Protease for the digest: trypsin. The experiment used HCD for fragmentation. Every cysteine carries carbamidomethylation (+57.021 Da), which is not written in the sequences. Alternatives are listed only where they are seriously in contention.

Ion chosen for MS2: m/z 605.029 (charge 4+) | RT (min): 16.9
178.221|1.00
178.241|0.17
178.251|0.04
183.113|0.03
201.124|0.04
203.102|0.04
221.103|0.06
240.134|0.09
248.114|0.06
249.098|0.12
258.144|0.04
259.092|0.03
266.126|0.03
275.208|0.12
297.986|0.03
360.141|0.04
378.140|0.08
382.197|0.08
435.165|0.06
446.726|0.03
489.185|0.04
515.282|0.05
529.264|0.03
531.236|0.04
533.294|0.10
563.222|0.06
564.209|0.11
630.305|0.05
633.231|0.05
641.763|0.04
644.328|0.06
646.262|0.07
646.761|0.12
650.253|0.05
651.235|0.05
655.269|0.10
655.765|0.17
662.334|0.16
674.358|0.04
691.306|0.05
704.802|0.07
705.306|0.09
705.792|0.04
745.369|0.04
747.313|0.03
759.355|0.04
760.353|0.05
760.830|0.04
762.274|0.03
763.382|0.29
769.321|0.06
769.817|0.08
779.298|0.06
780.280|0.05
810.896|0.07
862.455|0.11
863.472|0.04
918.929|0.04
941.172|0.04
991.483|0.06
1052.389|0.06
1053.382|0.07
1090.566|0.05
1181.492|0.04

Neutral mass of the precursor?
It comes to 2416.087 Da, via (m/z − 1.00728) × 4.

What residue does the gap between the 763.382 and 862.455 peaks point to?
They sit 99.073 apart, and that matches valine (V) (residue mass 99.068).

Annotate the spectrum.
{"275.208": "y2 +KK", "533.294": "y4 +EE", "662.334": "y5 +E", "763.382": "y6 +T", "382.197": "y6++", "862.455": "y7 +V", "991.483": "y8 +E", "1090.566": "y9 +V", "674.358": "y11++ +KE", "810.896": "y14++ +TGD", "918.929": "y16++ +SE", "266.126": "b2 +QH", "515.282": "y4-H2O", "258.144": "y4-H2O++", "644.328": "y5-H2O", "745.369": "y6-H2O", "248.114": "b2-H2O", "249.098": "b2-NH3", "378.140": "b3-NH3", "435.165": "b4-NH3", "563.222": "b5-H2O", "564.209": "b5-NH3", "650.253": "b6-H2O", "651.235": "b6-NH3", "779.298": "b7-H2O", "780.280": "b7-NH3", "1052.389": "b10-H2O", "1053.382": "b10-NH3", "1181.492": "b11-NH3", "655.269": "b12-H2O++", "655.765": "b12-NH3++", "704.802": "b13-H2O++", "705.306": "b13-NH3++", "769.321": "b14-H2O++", "769.817": "b14-NH3++", "183.113": "internal-VT-H2O", "201.124": "internal-VT", "259.092": "internal-EE", "360.141": "internal-TEE", "489.185": "internal-TEEE"}

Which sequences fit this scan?
  QHEGESETGDKEVEVTEEEKK - 99%

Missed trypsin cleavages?
2; cleavage was missed after K11 and K20.

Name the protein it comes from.
DEK domain-containing chromatin-associated protein 4 (DEK4, F4K4Y5), residues 63 to 83 (shared; other genes: 4).